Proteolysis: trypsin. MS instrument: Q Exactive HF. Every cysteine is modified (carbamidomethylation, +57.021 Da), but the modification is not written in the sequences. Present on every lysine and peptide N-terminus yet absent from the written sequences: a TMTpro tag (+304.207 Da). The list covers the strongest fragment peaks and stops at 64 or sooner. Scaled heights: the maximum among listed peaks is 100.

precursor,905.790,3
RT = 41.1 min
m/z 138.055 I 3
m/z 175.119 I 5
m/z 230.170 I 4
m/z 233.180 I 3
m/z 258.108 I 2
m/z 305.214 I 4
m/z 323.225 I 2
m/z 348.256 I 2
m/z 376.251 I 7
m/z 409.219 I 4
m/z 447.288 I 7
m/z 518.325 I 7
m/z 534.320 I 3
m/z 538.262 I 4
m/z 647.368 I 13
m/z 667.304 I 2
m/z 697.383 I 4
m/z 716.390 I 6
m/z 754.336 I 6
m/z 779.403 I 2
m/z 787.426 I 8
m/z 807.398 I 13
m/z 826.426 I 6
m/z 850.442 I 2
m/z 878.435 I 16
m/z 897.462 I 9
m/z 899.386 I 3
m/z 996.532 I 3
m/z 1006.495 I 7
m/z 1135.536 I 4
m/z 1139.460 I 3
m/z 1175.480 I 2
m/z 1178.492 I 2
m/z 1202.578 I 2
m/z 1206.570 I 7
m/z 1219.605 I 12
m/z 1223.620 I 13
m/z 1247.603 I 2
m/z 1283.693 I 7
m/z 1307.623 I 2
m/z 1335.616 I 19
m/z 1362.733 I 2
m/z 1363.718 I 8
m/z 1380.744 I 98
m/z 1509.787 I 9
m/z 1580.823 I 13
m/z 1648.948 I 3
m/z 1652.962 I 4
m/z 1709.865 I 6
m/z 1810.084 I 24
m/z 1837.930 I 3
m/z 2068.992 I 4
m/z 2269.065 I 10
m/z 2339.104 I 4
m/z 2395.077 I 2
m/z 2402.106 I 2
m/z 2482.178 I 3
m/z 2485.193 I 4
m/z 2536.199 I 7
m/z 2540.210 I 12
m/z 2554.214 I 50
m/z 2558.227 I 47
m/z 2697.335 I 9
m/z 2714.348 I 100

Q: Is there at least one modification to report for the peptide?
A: Nope.

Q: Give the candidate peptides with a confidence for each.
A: AAAECAQEAEPPKSEESFR (prob. 99%)

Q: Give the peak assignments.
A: 175.119: y1, 258.108: internal-QE, 305.214: whole tag, 348.256: a1, 376.251: b1, 409.219: y3, 447.288: b2, 518.325: b3, 538.262: y4, 647.368: b4, 667.304: y5, 754.336: y6, 779.403: a5, 807.398: b5, 850.442: a6, 878.435: b6, 1006.495: b7, 1135.536: b8, 1206.570: b9, 1283.693: y8, 1307.623: a10, 1335.616: b10, 1362.733: y9-H2O, 1363.718: y9-NH3, 1380.744: y9, 1509.787: y10, 1580.823: y11, 1709.865: y12, 1837.930: y13, 2068.992: y15, 2269.065: y17

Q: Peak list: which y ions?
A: y1, y3, y4, y5, y6, y8, y9, y10, y11, y12, y13, y15 and y17.

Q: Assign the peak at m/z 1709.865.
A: You are looking at y12 at m/z 1709.865, which corresponds to the last 12 residues (EAEPPKSEESFR), charge 1+.